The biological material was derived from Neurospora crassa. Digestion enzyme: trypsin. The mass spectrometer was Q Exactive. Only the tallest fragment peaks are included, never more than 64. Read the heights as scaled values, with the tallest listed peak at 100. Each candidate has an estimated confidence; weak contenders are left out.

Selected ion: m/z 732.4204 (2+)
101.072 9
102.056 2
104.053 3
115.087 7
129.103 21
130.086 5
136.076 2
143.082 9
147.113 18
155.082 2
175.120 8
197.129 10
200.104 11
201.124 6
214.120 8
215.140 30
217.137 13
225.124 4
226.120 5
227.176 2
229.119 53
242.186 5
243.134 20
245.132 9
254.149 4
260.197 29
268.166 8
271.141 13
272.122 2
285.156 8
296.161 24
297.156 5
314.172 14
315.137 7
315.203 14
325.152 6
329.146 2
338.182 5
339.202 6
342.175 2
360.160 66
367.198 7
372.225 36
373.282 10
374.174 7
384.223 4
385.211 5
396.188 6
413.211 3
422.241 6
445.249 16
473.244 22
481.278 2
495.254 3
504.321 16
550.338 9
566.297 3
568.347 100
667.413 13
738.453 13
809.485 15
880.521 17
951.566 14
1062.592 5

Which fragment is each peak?
147.113 y1; 315.203 y3; 372.225 y4; 568.347 y6; 667.413 y7; 738.453 y8; 809.485 y9; 880.521 y10; 951.566 y11; 243.134 b2; 314.172 b3; 385.211 b4; 129.103 y1-H2O; 130.086 y1-NH3; 201.124 y2-NH3; 1062.592 y12-NH3; 225.124 b2-H2O; 296.161 b3-H2O; 367.198 b4-H2O; 495.254 b5-H2O; 566.297 b6-H2O; 102.056 a1; 215.140 a2; 115.087 int AA-CO; 143.082 int AA; 155.082 int GP; 197.129 int VP; 200.104 int AQ; 214.120 int AAA; 226.120 int GPA; 254.149 int PVG; 268.166 int AVP; 271.141 int AAQ; 285.156 int AAAA; 339.202 int AAVP; 342.175 int AAQA; 384.223 int IAAQ; 422.241 int PVGPA; 101.072 imm(Q)

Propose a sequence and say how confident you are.
1. EIAAQAAAAVPVGPAK: high